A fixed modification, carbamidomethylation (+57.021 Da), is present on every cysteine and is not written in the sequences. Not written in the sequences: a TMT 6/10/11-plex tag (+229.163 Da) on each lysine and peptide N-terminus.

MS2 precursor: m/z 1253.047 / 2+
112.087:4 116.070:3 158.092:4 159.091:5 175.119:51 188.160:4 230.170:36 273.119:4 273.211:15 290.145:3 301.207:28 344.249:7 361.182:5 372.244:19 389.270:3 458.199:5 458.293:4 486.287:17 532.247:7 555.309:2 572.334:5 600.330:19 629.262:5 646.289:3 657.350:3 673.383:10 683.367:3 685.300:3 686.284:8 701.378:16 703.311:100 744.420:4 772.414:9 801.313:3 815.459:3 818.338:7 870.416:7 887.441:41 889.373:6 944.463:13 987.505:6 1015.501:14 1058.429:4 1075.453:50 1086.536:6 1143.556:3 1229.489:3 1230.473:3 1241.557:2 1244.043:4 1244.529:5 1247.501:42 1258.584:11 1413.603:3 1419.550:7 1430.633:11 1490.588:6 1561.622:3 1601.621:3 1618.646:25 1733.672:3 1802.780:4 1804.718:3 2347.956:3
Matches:
* AANNTADGAAGDGDWADGNGNADR, probability 99%
PTMs: only the fixed ones
Theoretical neutral mass: 2504.0751 Da
Intensity explained: 97%
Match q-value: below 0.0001
Protein match: Protein lingerer (lig, Q86S05)
Protein positions: 141-164
Observed mass: 2504.079 Da
Order not shown by the fragments: G13-D14, G20-N21
Interpreted peaks:
112.087 4 imm R-NH3
116.070 3 ?
158.092 4 y_1-NH3+
159.091 5 imm W
175.119 51 y_1+
188.160 4 ?
230.170 36 whole tag
273.119 4 y_2-NH3+
273.211 15 a_1+
290.145 3 y_2+
301.207 28 b_1+
344.249 7 a_2+
361.182 5 y_3+
372.244 19 b_2+
389.270 3 ?
458.199 5 y_4-NH3+
458.293 4 a_3+
486.287 17 b_3+
532.247 7 y_5+
555.309 2 ?
572.334 5 a_4+
600.330 19 b_4+
629.262 5 y_6-NH3+
646.289 3 y_6+
657.350 3 ?
673.383 10 a_5+
683.367 3 b_5-H2O+
685.300 3 y_7-H2O+
686.284 8 y_7-NH3+
701.378 16 b_5+
703.311 100 y_7+
744.420 4 a_6+
772.414 9 b_6+
801.313 3 y_8-NH3+
815.459 3 ?
818.338 7 y_8+
870.416 7 b_7-NH3+
887.441 41 b_7+
889.373 6 y_9+
944.463 13 b_8+
987.505 6 a_9+
1015.501 14 b_9+
1058.429 4 y_10-NH3+
1075.453 50 y_10+
1086.536 6 b_10+
1143.556 3 b_11+
1229.489 3 y_12-H2O+
1230.473 3 y_12-NH3+
1241.557 2 b_12-NH3+
1244.043 4 precursor-H2O++
1244.529 5 precursor-NH3++
1247.501 42 y_12+
1258.584 11 b_12+
1413.603 3 b_14-NH3+
1419.550 7 y_14+
1430.633 11 b_14+
1490.588 6 y_15+
1561.622 3 y_16+
1601.621 3 y_17-NH3+
1618.646 25 y_17+
1733.672 3 y_18+
1802.780 4 b_17+
1804.718 3 y_19+
2347.956 3 ?

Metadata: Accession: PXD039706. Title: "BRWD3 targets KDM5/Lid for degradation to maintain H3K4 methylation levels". The sample was prepared from Drosophila melanogaster. Protein cleavage by trypsin. Instrument: Orbitrap Fusion, HCD.